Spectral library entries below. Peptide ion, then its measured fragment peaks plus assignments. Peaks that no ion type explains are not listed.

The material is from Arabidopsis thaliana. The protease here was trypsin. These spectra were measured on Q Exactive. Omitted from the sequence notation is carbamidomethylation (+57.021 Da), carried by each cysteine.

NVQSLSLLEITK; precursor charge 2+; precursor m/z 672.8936
490.289	258	y4
557.329	360	y10-H2O²⁺
803.489	583	y7
916.572	208	y8
1003.607	979	y9
1114.642	565	y10-NH3
1131.667	999	y10
Conf.: 0.99